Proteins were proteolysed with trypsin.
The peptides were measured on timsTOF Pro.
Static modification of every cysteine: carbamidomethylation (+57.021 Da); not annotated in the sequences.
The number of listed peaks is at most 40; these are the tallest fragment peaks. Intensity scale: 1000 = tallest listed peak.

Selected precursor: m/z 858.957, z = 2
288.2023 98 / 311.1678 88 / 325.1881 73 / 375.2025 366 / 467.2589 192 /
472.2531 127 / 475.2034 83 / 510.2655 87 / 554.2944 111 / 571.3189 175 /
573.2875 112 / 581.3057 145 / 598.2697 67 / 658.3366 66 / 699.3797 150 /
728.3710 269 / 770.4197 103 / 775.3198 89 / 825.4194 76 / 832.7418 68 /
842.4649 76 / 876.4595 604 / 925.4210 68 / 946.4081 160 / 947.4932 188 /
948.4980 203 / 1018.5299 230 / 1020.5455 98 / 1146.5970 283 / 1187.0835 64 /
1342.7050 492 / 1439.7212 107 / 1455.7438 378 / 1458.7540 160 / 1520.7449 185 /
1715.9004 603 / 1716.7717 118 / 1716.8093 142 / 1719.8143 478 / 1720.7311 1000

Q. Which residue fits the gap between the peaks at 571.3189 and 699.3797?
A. The observed gap, 128.0608, agrees with the residue mass of glutamine (Q), 128.0586.

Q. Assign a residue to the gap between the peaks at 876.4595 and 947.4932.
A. For a gap of 71.0337, the match is alanine (A), with residue mass 71.0371.

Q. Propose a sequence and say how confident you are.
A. {"IFNPVQAAPTFDQIR": "near certain, 99%"}

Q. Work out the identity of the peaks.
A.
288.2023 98 [y2] / 311.1678 88 [n/a] / 325.1881 73 [internal PVQ] / 375.2025 366 [b3] / 467.2589 192 [internal PVQAA] /
472.2531 127 [b4] / 475.2034 83 [n/a] / 510.2655 87 [n/a] / 554.2944 111 [b5-NH3] / 571.3189 175 [b5] /
573.2875 112 [n/a] / 581.3057 145 [n/a] / 598.2697 67 [n/a] / 658.3366 66 [n/a] / 699.3797 150 [b6] /
728.3710 269 [n/a] / 770.4197 103 [b7] / 775.3198 89 [n/a] / 825.4194 76 [n/a] / 832.7418 68 [n/a] /
842.4649 76 [n/a] / 876.4595 604 [y7] / 925.4210 68 [n/a] / 946.4081 160 [n/a] / 947.4932 188 [y8] /
948.4980 203 [y8 isotope] / 1018.5299 230 [y9] / 1020.5455 98 [n/a] / 1146.5970 283 [y10] / 1187.0835 64 [n/a] /
1342.7050 492 [y12] / 1439.7212 107 [y13-NH3] / 1455.7438 378 [n/a] / 1458.7540 160 [n/a] / 1520.7449 185 [n/a] /
1715.9004 603 [n/a] / 1716.7717 118 [n/a] / 1716.8093 142 [n/a] / 1719.8143 478 [n/a] / 1720.7311 1000 [n/a]